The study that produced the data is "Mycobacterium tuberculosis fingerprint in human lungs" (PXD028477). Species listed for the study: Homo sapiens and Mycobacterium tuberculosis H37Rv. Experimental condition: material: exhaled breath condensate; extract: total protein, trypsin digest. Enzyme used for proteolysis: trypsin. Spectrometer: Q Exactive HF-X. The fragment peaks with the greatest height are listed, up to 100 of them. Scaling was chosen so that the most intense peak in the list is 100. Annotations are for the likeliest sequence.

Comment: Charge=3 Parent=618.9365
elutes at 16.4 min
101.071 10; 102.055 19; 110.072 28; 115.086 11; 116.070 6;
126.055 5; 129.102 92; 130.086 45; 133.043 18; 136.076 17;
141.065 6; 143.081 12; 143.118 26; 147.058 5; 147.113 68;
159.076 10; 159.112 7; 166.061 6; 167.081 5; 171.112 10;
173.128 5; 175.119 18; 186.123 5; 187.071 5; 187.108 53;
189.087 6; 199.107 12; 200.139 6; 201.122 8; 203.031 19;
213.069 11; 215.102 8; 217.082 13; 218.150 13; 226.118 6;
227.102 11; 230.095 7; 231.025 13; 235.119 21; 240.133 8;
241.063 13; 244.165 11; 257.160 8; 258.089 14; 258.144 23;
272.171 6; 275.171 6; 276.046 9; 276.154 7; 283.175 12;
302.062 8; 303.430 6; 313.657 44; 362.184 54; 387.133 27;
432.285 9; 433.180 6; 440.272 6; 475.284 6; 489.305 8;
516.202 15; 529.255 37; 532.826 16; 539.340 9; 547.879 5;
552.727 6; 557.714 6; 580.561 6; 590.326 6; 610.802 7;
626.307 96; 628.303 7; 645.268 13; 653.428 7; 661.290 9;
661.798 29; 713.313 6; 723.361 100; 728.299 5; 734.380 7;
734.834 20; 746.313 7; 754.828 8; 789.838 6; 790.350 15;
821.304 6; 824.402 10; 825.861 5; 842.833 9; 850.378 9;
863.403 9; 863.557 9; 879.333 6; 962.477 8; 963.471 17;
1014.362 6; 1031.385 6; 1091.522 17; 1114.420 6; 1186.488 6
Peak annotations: y1+ +R at 175.119 | y2+ +P at 272.171 | y4+ +PC[Carbamidomethyl] at 529.255 | y5+ +P at 626.307 | y5++ at 313.657 | y6+ +P at 723.361 | y6++ at 362.184 | y7+ +T at 824.402 | y10+ +SC[Carbamidomethyl]D at 1186.488 | y12++ +PK[Carbamidomethyl] at 734.834 | b2+ +C[Carbamidomethyl]P at 258.089 | b3+ +E at 387.133 | b8+ at 1031.385 | b8++ at 516.202 | y13-H2O++ at 790.350 | b8-NH3+ at 1014.362 | b9-H2O+ at 1114.420 | b9-H2O++ at 557.714 | a1+ at 133.043 | a2+ at 230.095 | internal-PK[Carbamidomethyl]SC[Carbamidomethyl]D at 645.268 | internal-PK[Carbamidomethyl]SC[Carbamidomethyl]DT at 746.313 | imm(E) at 102.055
Hits:
- C[Carbamidomethyl]PEPK[Carbamidomethyl]SC[Carbamidomethyl]DTPPPC[Carbamidomethyl]PR, probability 0.70
- another sequence or form, probability 0.30
Neutral mass: 1853.788 Da